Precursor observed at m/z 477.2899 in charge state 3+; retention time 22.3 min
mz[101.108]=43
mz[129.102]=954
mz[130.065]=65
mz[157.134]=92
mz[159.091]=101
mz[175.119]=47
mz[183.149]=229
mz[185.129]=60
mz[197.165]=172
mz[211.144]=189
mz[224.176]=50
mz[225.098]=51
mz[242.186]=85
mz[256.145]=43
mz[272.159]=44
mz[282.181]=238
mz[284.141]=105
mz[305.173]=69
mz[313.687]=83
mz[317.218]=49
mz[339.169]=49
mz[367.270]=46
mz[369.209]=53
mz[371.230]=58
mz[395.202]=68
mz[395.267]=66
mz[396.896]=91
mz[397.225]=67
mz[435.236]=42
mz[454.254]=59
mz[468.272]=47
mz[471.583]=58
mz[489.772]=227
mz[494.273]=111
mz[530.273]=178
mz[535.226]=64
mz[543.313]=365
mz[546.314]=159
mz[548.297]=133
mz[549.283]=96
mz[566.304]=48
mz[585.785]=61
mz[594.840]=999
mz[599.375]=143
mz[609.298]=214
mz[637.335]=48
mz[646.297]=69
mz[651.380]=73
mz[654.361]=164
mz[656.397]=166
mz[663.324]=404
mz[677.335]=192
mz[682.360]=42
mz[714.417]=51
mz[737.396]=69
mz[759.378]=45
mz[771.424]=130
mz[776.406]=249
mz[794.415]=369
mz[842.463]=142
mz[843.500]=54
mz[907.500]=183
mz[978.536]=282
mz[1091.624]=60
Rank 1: KIPLALGKDVYGR
Estimated confidence: 99%
Modified residues: none
Calculated monoisotopic mass: 1428.8453 Da
Precursor mass error: +1.8 ppm
Explained intensity: 41%
Cleavages seen: 11 of 12
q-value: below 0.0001
Protein match: Cell divisionFtsK/SpoIIIE (Amuc_2076, B2UPB4)
Protein's organism: Akkermansia muciniphila
Residues the ladder does not order: Y11-G12
Fragment ions: 101.108: a1+, 175.119: y1+, 224.176: b2-H2O+, 242.186: b2+, 282.181: internal PLA, 395.202: y3+, 395.267: internal IPLA, 396.896: y11+++, 454.254: y8++, 489.772: y9++, 494.273: y4+, 546.314: y10++, 594.840: y11++, 609.298: y5+, 651.380: y12++, 737.396: y6+, 776.406: y7-H2O+, 794.415: y7+, 907.500: y8+, 978.536: y9+, 1091.624: y10+
Probably mixed in: KLEPWIDNMRK, charge 3, m/z 477.26; its peaks: 371.230: b3+, 548.297: y4+, 654.361: b5+, 663.324: y5+

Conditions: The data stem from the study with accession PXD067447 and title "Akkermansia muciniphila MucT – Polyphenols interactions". Origin (species): Akkermansia muciniphila ATCC BAA-835. For digestion, trypsin was used. Run on Orbitrap Exploris 480, fragmented with HCD.